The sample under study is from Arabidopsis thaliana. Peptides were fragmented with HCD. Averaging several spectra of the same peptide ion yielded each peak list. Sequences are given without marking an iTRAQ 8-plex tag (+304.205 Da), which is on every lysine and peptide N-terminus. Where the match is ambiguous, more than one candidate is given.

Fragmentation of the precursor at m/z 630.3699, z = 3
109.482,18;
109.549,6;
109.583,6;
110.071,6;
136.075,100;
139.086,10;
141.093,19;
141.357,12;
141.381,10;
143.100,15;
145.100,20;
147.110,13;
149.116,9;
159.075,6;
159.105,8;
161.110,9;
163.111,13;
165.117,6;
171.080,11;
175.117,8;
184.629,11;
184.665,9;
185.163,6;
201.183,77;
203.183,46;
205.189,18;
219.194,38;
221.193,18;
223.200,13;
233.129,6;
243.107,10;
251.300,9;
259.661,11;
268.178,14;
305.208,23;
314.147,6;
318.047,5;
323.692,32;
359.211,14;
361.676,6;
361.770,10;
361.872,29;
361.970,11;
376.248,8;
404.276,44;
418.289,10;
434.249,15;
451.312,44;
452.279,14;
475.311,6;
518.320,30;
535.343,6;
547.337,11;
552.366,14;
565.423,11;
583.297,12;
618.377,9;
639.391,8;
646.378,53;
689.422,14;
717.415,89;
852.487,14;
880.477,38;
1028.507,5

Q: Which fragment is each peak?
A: y1 at 451.312 | y2 at 552.366 | y3 at 639.391 | b1 at 404.276 | b2 at 518.320 | b3 at 646.378 | b4 at 717.415 | b5 at 880.477 | y2-NH3 at 535.343 | a3 at 618.377 | a4 at 689.422 | a5 at 852.487 | internal NQA at 314.147 | imm(Y) at 136.075 | intact tag at 305.208

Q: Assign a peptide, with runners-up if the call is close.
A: VNQAYVIGTSTK
Certainty: 0.99
Alternative assignments: nothing close

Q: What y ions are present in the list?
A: y1, y2 and y3.

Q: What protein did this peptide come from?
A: Large ribosomal subunit protein eL6z (RPL6A, Q9FZ76), residues 134 to 145; it is shared, with other genes numbering 2.

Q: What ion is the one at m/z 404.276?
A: The signal at m/z 404.276 corresponds to b1, namely the first residue (V), charge 1+.